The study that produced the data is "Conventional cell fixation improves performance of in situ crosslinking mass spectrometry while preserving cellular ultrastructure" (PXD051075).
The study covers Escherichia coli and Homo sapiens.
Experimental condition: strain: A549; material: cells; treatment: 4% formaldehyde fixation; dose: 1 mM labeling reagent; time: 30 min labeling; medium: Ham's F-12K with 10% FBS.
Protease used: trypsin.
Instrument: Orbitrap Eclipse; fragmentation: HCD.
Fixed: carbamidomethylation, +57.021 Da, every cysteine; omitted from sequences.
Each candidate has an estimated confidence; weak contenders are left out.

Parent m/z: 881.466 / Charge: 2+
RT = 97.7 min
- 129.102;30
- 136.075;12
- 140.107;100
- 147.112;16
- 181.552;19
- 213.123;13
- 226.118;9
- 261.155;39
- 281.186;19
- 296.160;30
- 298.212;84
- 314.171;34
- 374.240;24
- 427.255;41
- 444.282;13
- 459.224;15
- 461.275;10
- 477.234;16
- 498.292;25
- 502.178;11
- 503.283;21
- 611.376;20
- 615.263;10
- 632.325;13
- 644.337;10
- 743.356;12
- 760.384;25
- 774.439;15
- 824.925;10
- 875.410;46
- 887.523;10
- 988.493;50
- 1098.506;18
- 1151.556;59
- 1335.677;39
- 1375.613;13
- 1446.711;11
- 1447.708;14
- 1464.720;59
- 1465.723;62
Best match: IK(prop)EK(prop)YIDQEELNK
Confidence in the match: high, 90%
Alternatives: none
Modifications: propionylation on K2 and propionylation on K4; Molecular formula: C79H128N18O27; Backbone bonds with an ion: 12 of 12; Precursor neutral mass: 1760.917 Da; Residues whose order the peaks leave open: none
Peak annotations:
- 129.102;30 [y1-H2O]
- 136.075;12 [immonium Y]
- 140.107;100 [unassigned]
- 147.112;16 [y1]
- 181.552;19 [unassigned]
- 213.123;13 [unassigned]
- 226.118;9 [unassigned]
- 261.155;39 [y2]
- 281.186;19 [b2-NH3]
- 296.160;30 [K(prop)E-H2O internal]
- 298.212;84 [b2]
- 314.171;34 [K(prop)E internal]
- 374.240;24 [y3]
- 427.255;41 [b3]
- 444.282;13 [unassigned]
- 459.224;15 [EK(prop)Y-H2O internal]
- 461.275;10 [K(prop)YI internal]
- 477.234;16 [EK(prop)Y internal]
- 498.292;25 [K(prop)EK(prop) internal]
- 502.178;11 [DQEE internal]
- 503.283;21 [y4]
- 611.376;20 [b4]
- 615.263;10 [unassigned]
- 632.325;13 [y5]
- 644.337;10 [unassigned]
- 743.356;12 [y6-NH3]
- 760.384;25 [y6]
- 774.439;15 [b5]
- 824.925;10 [y12^2]
- 875.410;46 [y7]
- 887.523;10 [b6]
- 988.493;50 [y8]
- 1098.506;18 [unassigned]
- 1151.556;59 [y9]
- 1335.677;39 [y10]
- 1375.613;13 [unassigned]
- 1446.711;11 [y11-H2O]
- 1447.708;14 [y11-H2O 13C]
- 1464.720;59 [y11]
- 1465.723;62 [y11 13C]